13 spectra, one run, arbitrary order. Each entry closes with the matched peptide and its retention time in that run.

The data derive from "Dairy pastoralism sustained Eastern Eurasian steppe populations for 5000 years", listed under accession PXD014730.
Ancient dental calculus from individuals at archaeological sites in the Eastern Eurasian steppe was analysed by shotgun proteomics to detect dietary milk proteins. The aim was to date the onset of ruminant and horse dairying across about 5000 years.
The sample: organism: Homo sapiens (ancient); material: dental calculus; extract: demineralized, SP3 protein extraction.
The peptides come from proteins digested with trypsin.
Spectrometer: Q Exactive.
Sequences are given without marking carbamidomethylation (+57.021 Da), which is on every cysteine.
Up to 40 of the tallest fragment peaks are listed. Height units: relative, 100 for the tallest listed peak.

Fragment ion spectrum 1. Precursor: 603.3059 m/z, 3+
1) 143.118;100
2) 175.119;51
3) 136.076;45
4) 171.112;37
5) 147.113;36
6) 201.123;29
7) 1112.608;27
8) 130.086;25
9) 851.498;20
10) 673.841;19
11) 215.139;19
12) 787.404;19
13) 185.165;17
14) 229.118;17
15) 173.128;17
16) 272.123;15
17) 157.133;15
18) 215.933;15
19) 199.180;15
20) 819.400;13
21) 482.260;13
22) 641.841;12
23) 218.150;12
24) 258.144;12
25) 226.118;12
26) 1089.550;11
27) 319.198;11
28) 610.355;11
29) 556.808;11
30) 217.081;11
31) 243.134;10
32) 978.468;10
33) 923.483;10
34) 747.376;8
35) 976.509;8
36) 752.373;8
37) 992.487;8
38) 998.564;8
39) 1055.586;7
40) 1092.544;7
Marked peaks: y1-NH3 130.086; Y immonium 136.076; a2 143.118; y1 147.113; b2 171.112; y2-NH3 201.123; y2 218.150; b3 258.144; y3 319.198; y4 482.260; y11++ 556.808; y5 610.355; y13-CH4SO++ 641.841; y13++ 673.841; y14++ 747.376; y16-CH4SO++ 787.404; y16++ 819.400; y8 851.498; y9 998.564; y10 1055.586; y11 1112.608
Matches:
* AVSGFSM[Oxidation]GGFGALKYTAK	0.99
RT: 57.4 min

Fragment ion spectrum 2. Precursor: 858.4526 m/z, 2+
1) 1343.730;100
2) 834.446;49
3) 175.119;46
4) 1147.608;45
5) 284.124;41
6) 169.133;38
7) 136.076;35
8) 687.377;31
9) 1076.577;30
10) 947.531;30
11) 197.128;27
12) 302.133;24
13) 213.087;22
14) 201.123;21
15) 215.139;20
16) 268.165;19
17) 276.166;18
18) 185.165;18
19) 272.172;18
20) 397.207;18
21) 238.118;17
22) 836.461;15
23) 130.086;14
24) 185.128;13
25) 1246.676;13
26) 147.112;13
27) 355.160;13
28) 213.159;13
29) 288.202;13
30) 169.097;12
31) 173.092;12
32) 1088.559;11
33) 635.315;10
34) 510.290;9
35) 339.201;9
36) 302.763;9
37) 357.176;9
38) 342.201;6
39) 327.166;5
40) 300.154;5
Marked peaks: internal-AP 169.097; internal-PV-CO 169.133; internal-TA 173.092; y1 175.119; internal-PV 197.128; internal-VT 201.123; b2-H2O 213.087; internal-APV 268.165; y2 272.172; b3-H2O 284.124; internal-VAE 300.154; b3 302.133; internal-AAPV 339.201; b4-H2O 355.160; internal-PVAE 397.207; internal-PVAEL 510.290; y7 687.377; y8 834.446; y9 947.531; y10 1076.577; y11 1147.608; y12 1246.676; y13 1343.730
Matches:
* ETAAPVAELFGTGVTPR	0.99
RT: 75.5 min

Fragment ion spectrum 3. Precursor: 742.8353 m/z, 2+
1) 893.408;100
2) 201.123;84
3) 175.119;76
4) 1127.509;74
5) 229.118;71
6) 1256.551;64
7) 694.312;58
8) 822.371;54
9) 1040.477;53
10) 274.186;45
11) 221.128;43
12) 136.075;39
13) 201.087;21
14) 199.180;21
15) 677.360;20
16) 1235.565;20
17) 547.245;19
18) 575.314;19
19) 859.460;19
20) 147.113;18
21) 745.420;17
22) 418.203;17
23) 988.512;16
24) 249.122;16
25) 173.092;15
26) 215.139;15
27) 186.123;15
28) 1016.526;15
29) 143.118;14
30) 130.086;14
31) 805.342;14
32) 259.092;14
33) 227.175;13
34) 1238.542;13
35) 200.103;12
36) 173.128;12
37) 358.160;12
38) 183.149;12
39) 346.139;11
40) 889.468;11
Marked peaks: y1 175.119; internal-AQ 200.103; a2 201.123; b2 229.118; internal-EE 259.092; b3 358.160; y3 418.203; y4 547.245; y5 694.312; y6-NH3 805.342; y6 822.371; y7 893.408; y8 1040.477; y9 1127.509; y10-H2O 1238.542; y10 1256.551
Matches:
* VEESFAQFENER	0.99
RT: 50.7 min

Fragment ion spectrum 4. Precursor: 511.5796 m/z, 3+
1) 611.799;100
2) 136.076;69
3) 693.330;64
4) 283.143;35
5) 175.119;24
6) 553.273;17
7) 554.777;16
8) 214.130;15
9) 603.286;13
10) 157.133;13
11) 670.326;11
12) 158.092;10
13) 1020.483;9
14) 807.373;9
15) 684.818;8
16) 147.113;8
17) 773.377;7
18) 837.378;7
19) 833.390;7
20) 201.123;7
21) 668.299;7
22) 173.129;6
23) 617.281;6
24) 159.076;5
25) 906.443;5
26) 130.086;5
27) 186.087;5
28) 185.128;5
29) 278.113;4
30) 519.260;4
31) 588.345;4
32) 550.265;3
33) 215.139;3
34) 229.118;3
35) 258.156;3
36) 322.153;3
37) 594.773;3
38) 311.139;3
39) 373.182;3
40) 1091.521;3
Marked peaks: Y immonium 136.076; y1-NH3 158.092; y1 175.119; internal-NA 186.087; y2-H2O 258.156; internal-YN 278.113; a2 283.143; b2 311.139; y3-NH3 373.182; y8++ 519.260; y4 553.273; y9++ 554.777; y10-NH3++ 603.286; y10++ 611.799; y5 668.299; y11-NH3++ 684.818; y11++ 693.330; y6-NH3 807.373; y7-NH3 906.443; y8-NH3 1020.483; y9-NH3 1091.521
Matches:
* FYNANVRDYNTR	0.99
RT: 34.8 min

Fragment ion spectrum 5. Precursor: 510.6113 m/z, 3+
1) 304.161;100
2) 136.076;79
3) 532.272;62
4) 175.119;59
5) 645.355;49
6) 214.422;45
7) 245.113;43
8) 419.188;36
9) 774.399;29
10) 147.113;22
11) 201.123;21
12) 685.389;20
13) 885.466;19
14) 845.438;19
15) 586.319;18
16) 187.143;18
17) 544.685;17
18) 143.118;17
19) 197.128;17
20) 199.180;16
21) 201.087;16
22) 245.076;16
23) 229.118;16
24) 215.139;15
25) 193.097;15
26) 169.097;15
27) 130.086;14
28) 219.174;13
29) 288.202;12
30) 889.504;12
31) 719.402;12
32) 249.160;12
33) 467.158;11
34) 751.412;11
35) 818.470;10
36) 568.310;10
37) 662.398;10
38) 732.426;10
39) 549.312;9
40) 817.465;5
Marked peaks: y1 175.119; internal-AE 201.087; internal-ID-CO 201.123; internal-ID 229.118; internal-DE 245.076; y2 304.161; y3 419.188; y4 532.272; b6-H2O 568.310; b6 586.319; y5 645.355; b7 685.389; y6 774.399; y7 845.438; b9 885.466
Matches:
* AKIDASVAELLDER	0.99
RT: 66.0 min

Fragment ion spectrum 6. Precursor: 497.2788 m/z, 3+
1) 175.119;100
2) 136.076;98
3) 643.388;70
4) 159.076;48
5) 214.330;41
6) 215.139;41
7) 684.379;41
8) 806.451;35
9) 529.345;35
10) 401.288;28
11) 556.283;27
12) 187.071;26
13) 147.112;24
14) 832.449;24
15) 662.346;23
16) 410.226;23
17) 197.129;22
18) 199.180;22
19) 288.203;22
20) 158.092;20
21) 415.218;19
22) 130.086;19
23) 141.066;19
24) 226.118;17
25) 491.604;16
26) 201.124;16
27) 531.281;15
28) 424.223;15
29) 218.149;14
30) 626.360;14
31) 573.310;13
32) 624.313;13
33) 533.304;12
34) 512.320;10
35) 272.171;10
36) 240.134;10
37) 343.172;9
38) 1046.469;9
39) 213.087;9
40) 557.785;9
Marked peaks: Y immonium 136.076; y1-NH3 158.092; a2 159.076; y1 175.119; b2 187.071; y2 288.203; b3 343.172; y3 401.288; b7-H2O++ 415.218; b7++ 424.223; precursor-NH3+++ 491.604; y4-NH3 512.320; y4 529.345; b5 556.283; y5-NH3 626.360; y5 643.388; b6 684.379; y6 806.451
Matches:
* GERVNKYNQLLR	0.99
RT: 33.4 min

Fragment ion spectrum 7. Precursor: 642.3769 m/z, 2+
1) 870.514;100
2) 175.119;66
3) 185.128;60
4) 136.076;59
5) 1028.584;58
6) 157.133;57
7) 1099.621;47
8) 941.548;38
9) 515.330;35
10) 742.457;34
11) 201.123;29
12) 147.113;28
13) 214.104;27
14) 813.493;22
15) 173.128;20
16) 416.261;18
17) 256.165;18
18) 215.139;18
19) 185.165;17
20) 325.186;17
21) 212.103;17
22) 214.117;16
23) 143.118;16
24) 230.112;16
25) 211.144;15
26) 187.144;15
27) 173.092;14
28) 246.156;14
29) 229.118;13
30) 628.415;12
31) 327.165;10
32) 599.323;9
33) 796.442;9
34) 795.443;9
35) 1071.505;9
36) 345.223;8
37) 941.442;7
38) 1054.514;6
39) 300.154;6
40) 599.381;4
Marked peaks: a2 157.133; y1 175.119; b2 185.128; internal-ASA-H2O 212.103; internal-ASA 230.112; y2 246.156; b3 256.165; b4-H2O 325.186; y3 345.223; y4 416.261; y5 515.330; y6 628.415; y7 742.457; y8 813.493; y9 870.514; y10 941.548; y11 1028.584; y12 1099.621
Matches:
* ALASAGANIVAVAR	0.99
RT: 53.6 min

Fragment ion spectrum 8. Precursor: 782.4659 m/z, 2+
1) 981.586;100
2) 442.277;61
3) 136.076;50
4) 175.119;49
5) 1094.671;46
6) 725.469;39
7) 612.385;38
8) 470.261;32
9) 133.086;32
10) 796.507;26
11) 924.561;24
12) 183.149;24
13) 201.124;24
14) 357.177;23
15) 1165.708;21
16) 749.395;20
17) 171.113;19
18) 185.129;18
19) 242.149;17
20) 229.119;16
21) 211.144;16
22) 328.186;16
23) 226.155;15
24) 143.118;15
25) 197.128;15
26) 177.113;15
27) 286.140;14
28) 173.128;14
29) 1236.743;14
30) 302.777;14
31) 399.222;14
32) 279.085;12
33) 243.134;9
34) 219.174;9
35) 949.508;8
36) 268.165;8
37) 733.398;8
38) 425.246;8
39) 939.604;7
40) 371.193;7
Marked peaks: internal-VA-CO 143.118; internal-VA 171.113; y1 175.119; internal-IP-CO 183.149; internal-AL 185.129; a2 201.124; internal-IP 211.144; b2 229.119; internal-VAA 242.149; internal-GIP 268.165; internal-DVA 286.140; b3 328.186; internal-DVAA 357.177; b4 399.222; y4 442.277; b5 470.261; y6 612.385; y7 725.469; y8 796.507; y9 924.561; y10 981.586; y11 1094.671; y12 1165.708; y13 1236.743
Matches:
* LDVAALGQALGIPAVR	0.99
RT: 91.9 min

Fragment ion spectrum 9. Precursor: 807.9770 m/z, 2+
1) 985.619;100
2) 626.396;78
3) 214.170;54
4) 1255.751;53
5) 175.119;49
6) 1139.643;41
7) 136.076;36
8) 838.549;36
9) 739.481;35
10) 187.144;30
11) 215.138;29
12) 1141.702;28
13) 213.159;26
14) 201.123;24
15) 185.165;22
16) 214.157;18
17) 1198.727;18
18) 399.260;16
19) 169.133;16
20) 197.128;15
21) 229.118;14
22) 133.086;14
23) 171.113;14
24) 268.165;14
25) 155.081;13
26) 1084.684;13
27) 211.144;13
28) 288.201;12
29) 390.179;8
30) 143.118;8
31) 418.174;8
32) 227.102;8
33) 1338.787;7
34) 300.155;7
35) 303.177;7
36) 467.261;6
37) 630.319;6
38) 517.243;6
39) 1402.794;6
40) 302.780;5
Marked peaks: y1 175.119; a2 185.165; internal-IP 211.144; b2 213.159; y2 303.177; b6-CH4SO 467.261; y5 626.396; y6 739.481; y7 838.549; y8 985.619; y9 1084.684; y10 1141.702; y11 1198.727; y12 1255.751; y13-CH4SO 1338.787; y13 1402.794
Matches:
* VIM[Oxidation]GGGVFVIPLIQR	0.99
RT: 89.9 min

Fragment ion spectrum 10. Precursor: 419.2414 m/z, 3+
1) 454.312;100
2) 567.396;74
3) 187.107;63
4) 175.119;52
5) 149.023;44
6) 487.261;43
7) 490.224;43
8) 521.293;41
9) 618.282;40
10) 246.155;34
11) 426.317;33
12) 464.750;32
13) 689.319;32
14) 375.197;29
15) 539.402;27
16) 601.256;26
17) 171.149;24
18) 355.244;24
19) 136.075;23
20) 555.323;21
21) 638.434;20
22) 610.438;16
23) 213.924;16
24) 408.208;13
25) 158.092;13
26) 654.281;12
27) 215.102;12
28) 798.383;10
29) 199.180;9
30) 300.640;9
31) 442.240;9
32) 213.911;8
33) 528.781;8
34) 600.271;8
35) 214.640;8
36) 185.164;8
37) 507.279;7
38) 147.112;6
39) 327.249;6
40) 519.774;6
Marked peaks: y1-NH3 158.092; y1 175.119; y2 246.155; y5-H2O++ 300.640; a3 327.249; b3 355.244; y3 375.197; a4 426.317; b4 454.312; y4 490.224; a5 539.402; b5 567.396; y5-H2O 600.271; y5-NH3 601.256; a6 610.438; y5 618.282; b6 638.434; y6 689.319
Matches:
* RVVVLAQDEAR	0.99
RT: 32.9 min

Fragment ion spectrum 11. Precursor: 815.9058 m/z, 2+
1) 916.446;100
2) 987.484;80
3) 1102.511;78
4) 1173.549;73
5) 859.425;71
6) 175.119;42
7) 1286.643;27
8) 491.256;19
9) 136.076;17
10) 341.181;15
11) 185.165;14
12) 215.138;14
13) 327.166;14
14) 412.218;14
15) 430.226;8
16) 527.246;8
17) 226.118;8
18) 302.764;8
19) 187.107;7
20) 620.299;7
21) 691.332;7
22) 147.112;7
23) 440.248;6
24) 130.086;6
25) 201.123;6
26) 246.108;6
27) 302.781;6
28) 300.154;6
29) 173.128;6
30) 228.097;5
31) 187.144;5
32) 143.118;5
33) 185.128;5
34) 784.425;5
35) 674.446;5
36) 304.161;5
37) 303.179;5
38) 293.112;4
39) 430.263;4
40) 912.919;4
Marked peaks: y1 175.119; internal-LA 185.128; b2 187.107; internal-TL-CO 187.144; internal-TL 215.138; b3-H2O 226.118; internal-SGT-H2O 228.097; internal-SGT 246.108; internal-LAD 300.154; b4-H2O 327.166; b5-H2O 440.248; y4 491.256; y5 620.299; y6 691.332; y8 859.425; y9 916.446; y10 987.484; y11 1102.511; y12 1173.549; y13 1286.643
Matches:
* VSGTLADAGPAAESQTR	0.99
RT: 35.5 min

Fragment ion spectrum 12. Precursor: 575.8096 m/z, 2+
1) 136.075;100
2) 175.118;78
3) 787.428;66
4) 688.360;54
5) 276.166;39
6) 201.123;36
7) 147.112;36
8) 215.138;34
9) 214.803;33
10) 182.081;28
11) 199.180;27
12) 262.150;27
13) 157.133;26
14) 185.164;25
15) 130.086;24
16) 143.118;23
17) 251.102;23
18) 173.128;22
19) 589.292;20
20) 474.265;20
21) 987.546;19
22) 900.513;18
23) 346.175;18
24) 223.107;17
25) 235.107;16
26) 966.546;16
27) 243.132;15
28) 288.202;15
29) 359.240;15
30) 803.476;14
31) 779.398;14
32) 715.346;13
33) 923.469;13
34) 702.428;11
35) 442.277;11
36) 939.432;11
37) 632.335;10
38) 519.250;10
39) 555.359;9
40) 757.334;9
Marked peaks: Y immonium 136.075; internal-SI-CO 173.128; y1 175.118; internal-SI 201.123; a2 223.107; b2 251.102; y2 288.202; b3-H2O 346.175; y3 359.240; y4 474.265; y5 589.292; y6 688.360; y7 787.428; y8 900.513; y9 987.546
Matches:
* YSIVVDDALR	0.99
RT: 58.3 min

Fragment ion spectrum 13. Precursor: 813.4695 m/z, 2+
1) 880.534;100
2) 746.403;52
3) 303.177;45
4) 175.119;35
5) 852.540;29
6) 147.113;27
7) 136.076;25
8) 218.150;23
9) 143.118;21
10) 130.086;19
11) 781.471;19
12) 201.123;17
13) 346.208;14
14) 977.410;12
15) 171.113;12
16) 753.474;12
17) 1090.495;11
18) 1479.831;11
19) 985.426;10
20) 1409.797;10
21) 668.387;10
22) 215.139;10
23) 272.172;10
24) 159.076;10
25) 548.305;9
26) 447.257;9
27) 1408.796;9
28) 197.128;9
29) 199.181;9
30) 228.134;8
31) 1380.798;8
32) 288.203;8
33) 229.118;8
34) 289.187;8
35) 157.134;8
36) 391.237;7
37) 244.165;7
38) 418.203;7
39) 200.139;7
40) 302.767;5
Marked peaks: y1-NH3 130.086; y1 147.113; internal-TG 159.076; internal-VP 197.128; y2-H2O 200.139; y2-NH3 201.123; y2 218.150; internal-LN 228.134; y3 289.187; y4 346.208; b8++ 391.237; y5 447.257; y6 548.305; b7 668.387; y8 746.403; a8 753.474; b8 781.471; a9 852.540; b9 880.534; y15-H2O 1380.798; b15 1408.796; b15 iso1 1409.797; b16 1479.831
Matches:
* ARAAALNIVPTTTGAAK	0.99
RT: 47.1 min